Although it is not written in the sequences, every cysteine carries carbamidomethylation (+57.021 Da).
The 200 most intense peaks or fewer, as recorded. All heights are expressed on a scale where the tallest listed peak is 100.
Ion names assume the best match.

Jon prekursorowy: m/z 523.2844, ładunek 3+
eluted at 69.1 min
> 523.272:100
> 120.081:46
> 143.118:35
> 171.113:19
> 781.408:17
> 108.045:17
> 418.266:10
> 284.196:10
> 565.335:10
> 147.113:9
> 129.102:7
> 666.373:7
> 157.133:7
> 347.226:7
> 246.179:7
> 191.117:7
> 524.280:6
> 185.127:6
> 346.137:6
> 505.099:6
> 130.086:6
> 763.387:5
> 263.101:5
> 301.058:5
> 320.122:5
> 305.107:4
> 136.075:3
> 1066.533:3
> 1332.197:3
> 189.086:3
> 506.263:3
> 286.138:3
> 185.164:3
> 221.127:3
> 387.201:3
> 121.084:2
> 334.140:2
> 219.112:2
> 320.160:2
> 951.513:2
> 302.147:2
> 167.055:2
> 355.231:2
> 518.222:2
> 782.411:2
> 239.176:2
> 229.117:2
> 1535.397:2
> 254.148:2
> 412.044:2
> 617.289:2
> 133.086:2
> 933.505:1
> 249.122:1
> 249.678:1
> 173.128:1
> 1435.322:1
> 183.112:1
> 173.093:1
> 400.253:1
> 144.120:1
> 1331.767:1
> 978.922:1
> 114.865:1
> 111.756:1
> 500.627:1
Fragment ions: y(1) 147.11, y(2) 246.18, y(3) 347.23, y(4) 418.27, y(5) 565.34, y(6) 666.37, y(7) 781.41, y(9) 951.51, y(10) 1066.53, b(2) 171.11, b(3) 284.20, b(4) 355.23, y(1)-H2O 129.10, y(1)-NH3 130.09, y(4)-H2O 400.25, y(7)-H2O 763.39, y(9)-H2O 933.51, a(2) 143.12, internal-LA-CO 157.13, internal-AT 173.09, internal-LA 185.13, internal-AF-CO 191.12, internal-AF 219.11, internal-TF-CO 221.13, internal-LD 229.12, internal-TF 249.12, internal-FD 263.10, internal-DGL 286.14, internal-TFA-H2O 302.15, internal-FDG 320.12, internal-TFA 320.16, internal-AFD 334.14, imm. F 120.08, imm. F M+1 121.08, a(2) M+1 144.12, y(7) M+1 782.41
Rank 1: AVLAFDGLDTFATVK (confident)
Calculated mass: 1566.8294 Da; Share of listed intensity explained: 58%; Bonds covered: 12 of 14; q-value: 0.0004; Source protein: Beta-mannosidase B (SMACR_01576, A0A8S8ZWR7); Protein positions: 82-96; Precursor neutral mass: 1566.831 Da; Residues whose order the peaks leave open: A1-V2, G7-L8

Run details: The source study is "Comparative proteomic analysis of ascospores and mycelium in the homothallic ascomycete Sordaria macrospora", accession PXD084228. Derived from Sordaria macrospora. Sample details: genotype: wild type; medium: SWG medium. Digestion enzyme: trypsin. Fragmentation was carried out by HCD, with Q Exactive HF as the instrument.